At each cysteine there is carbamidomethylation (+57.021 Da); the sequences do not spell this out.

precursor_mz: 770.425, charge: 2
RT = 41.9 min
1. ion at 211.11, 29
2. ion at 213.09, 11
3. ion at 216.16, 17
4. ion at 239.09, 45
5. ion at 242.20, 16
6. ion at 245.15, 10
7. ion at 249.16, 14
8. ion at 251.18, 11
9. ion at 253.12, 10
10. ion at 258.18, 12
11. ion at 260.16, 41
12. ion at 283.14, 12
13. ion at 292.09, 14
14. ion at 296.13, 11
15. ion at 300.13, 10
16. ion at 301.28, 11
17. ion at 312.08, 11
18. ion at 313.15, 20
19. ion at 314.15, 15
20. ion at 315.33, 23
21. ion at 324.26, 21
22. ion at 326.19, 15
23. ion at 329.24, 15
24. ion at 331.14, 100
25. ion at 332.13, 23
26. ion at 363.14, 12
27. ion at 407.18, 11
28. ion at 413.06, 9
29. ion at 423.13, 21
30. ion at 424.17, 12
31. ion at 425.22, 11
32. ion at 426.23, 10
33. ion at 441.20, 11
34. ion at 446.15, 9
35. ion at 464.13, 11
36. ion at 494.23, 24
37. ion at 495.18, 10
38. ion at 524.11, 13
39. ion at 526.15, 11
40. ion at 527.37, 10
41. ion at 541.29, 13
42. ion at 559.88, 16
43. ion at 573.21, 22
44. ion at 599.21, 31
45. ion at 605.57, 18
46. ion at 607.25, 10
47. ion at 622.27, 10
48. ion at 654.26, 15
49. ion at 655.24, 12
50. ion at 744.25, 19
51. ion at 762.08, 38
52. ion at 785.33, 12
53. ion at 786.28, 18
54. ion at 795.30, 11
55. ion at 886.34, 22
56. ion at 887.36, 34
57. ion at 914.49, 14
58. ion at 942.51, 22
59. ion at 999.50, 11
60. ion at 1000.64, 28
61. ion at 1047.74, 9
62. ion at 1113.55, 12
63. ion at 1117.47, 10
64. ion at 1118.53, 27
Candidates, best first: {"KSDPLLTYQAYLK": "secure, 99%"}
Mods: none | Formula: C72H114N16O21 | Calculated monoisotopic mass: 1538.8344 Da | Protein match: 2-oxoisovalerate dehydrogenase subunit alpha (bfmBAA, P37940)
Marked peaks:
331.14  b3+
260.16  y2+
494.23  y4+
886.34  y7+
423.13  y3+
313.15  b3-H2O+
216.16  b2+
654.26  b6+
541.29  b5+
785.33  y6+
999.50  y8+
622.27  y5+
495.18  y4+ 13C
1117.47  b10+

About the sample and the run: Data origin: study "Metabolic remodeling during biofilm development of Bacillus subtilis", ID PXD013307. The sample was prepared from Bacillus subtilis subsp. subtilis NCIB 3610 = ATCC 6051 = DSM 10. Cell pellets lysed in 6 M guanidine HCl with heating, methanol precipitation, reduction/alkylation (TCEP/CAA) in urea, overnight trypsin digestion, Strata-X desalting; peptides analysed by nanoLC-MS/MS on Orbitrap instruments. Protein digestion was performed with trypsin. Fragmentation technique: HCD. Low-resolution MS/MS; allow 0.5 m/z on fragment masses.